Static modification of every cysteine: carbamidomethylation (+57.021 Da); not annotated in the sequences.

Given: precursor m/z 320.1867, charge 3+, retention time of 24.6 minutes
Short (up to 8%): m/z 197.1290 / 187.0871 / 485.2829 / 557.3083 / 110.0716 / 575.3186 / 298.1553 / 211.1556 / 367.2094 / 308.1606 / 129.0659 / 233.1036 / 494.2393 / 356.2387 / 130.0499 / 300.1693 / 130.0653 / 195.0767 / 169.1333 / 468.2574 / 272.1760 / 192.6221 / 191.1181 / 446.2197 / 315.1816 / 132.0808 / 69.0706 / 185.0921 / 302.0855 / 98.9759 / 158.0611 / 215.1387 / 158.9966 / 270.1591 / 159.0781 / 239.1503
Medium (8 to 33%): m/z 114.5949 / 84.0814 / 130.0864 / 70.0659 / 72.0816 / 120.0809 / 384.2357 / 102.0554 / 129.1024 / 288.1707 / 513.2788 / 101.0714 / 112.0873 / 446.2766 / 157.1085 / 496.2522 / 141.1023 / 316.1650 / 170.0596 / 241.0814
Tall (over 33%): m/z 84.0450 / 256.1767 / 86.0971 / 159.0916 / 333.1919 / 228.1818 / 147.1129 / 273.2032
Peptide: RVQELWK 99%
PTMs: none
Chemical formula: C44H71N13O11
Theoretical neutral mass: 957.5396 Da
Intensity explained: 74%
Backbone bonds with an ion: 5 of 6
Protein match: GTP cyclohydrolase 1 (folE, P56462)
Residues: 27-33
Measured neutral mass: 957.538 Da
Assigned peaks: imm E-H2O 84.05; b2 256.18; imm L/I 86.10; imm W 159.09; y2 333.19; a2 228.18; y1 147.11; imm K-NH3 84.08; y1-NH3 130.09; imm V 72.08; b2-NH3(2+) 120.08; b3 384.24; imm E 102.06; y1-H2O 129.10; b4 513.28; imm Q 101.07; imm R-NH3 112.09; y3 446.28; b4-NH3 496.25; y2-NH3 316.17; a4 485.28; y4-H2O 557.31; y4 575.32; b3-NH3 367.21; a3 356.24; int LW 300.17; int LW-CO 272.18; b3(2+) 192.62; y2-H2O 315.18; b2-NH3 239.15

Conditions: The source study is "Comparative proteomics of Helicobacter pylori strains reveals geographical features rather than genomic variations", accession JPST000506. Conditions of this sample: organism: Helicobacter pylori. The digesting enzyme was trypsin.